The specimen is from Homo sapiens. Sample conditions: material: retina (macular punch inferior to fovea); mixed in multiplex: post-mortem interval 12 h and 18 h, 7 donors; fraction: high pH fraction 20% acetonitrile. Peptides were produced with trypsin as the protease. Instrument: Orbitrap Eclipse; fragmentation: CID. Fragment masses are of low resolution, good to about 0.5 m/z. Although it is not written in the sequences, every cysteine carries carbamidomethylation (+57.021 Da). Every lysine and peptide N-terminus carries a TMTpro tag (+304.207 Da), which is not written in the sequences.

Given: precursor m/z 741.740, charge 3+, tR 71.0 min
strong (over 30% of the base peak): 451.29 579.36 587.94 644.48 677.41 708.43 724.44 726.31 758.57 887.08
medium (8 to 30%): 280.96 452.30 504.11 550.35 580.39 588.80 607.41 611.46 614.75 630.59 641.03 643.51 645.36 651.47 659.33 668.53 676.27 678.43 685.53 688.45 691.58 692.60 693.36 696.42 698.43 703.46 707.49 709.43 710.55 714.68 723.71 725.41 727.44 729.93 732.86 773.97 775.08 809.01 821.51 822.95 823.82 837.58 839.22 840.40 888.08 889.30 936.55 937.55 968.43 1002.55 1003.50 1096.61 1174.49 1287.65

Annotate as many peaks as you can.
- 451.29: y1
- 452.30: y1 13C
- 550.35: a3 or b8-H2O++
- 579.36: y2
- 580.39: y2 13C
- 587.94: b9++
- 611.46: y8++
- 644.48: b10++
- 677.41: b4
- 678.43: b4 13C
- 708.43: y3
- 709.43: y3 13C
- 758.57: b12++
- 773.97: y11++
- 821.51: y4
- 822.95: b13++
- 887.08: b14++
- 936.55: y5
- 937.55: y5 13C
- 1002.55: b7
- 1003.50: b7 13C
- 1287.65: b10

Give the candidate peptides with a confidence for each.
DASVPDIDGIDIEQK, probability 0.99

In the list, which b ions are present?
b4, b7, b9, b10, b12, b13 and b14.

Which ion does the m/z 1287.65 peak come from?
The signal at m/z 1287.65 is annotated b10: the first 10 residues (DASVPDIDGI), charge 1+.

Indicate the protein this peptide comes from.
Lysosomal-trafficking regulator (LYST, Q99698), residues 833 to 847.

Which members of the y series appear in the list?
y1, y2, y3, y4, y5, y8 and y11.